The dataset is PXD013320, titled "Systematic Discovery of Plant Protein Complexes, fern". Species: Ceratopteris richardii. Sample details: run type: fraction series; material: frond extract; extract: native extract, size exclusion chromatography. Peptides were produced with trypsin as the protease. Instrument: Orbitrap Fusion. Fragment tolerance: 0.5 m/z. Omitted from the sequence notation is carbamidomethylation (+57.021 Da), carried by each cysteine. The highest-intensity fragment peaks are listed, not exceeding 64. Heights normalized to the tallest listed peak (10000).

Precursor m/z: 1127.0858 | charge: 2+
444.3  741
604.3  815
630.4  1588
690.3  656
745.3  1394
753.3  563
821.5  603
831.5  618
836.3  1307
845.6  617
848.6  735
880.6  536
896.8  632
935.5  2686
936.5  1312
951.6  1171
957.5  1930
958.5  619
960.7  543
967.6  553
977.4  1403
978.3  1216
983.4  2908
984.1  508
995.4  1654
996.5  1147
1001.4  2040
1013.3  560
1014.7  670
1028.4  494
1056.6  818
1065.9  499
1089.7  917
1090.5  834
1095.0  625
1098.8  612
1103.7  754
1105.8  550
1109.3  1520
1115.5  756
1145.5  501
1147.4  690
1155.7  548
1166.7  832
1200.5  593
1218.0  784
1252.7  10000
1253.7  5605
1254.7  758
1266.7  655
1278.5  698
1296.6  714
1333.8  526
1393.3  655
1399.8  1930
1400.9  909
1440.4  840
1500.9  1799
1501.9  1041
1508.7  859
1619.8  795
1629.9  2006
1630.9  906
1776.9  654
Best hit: MPTFFETFPVVLVDGEGIVR
How sure: high, 99%
Formula: C106H161N23O29S
Calculated mass: 2252.1551 Da
Precursor error: +0.9 ppm
Explained intensity: 55%
Precursor neutral mass: 2252.157 Da
Marked peaks: y4 (444.3); y6 (630.4); y7 (745.3); b6 (753.3); b7-18 (836.3); y9 (957.5); y9+i (958.5); b8-18 (983.4); b8 (1001.4); y10 (1056.6); y11 (1155.7); y12 (1252.7); y12+i (1253.7); b11-18 (1278.5); b11 (1296.6); y13 (1399.8); y13+i (1400.9); y14 (1500.9); y14+i (1501.9); b13 (1508.7); y15 (1629.9); y15+i (1630.9); y16 (1776.9)